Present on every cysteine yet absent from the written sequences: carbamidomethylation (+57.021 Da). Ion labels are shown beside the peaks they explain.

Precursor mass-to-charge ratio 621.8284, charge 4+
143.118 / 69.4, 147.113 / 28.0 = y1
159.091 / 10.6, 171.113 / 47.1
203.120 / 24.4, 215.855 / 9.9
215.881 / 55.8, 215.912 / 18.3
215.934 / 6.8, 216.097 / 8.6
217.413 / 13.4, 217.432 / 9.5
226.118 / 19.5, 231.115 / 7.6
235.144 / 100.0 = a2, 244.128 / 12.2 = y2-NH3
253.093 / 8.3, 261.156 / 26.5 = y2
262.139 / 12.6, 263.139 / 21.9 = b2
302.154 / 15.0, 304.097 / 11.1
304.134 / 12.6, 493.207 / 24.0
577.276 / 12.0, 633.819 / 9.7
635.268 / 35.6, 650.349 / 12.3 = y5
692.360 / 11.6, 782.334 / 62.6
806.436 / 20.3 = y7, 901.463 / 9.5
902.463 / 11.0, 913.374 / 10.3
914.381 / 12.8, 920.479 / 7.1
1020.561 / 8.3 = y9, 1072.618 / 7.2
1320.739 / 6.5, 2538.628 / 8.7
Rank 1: YVTNKFDAQLFHTIGVEFLNK
Estimated probability: 90%
Elemental formula: C117H174N28O32
Calculated monoisotopic mass: 2483.2849 Da
Intensity explained: 28%
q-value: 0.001
Measured neutral mass: 2483.284 Da

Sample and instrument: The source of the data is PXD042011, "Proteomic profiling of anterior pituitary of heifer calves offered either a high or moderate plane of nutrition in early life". Origin (species): Bos taurus. Recorded for this sample: material: anterior pituitary; time: 21 weeks of age. Enzyme: trypsin. Fragmentation was carried out by HCD, with Q Exactive HF as the instrument.